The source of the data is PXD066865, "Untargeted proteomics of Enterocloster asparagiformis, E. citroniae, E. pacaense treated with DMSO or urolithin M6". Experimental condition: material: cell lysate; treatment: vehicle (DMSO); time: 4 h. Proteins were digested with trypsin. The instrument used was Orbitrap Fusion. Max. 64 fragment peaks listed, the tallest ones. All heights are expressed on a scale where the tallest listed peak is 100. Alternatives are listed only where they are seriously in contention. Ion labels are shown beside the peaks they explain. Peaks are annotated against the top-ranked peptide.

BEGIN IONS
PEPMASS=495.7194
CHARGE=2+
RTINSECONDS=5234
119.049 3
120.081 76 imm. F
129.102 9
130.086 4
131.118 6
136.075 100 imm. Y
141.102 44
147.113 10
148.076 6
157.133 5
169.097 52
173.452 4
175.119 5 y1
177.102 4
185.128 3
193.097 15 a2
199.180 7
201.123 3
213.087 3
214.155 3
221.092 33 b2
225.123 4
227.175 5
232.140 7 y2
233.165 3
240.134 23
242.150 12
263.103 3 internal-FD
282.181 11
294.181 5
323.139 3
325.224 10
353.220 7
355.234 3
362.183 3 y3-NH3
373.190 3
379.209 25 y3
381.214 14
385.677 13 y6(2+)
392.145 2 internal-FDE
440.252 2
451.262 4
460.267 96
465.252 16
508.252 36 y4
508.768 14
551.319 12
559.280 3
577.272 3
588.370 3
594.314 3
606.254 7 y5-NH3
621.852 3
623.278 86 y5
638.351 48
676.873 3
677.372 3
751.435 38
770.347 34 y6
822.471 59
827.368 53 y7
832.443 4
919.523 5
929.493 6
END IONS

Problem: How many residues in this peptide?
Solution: The peptide has 8 residues.

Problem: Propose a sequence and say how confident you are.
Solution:
1) YGFDEFGR	high
Likely also present: APALSGISFK, 2+, precursor 495.78. Ions: y1 147.113, b2 169.097, b3 240.134, y2 294.181, b4 353.220, y3 381.214, b5 440.252, y5 551.319, y6 638.351, y7 751.435, y8 822.471, y9 919.523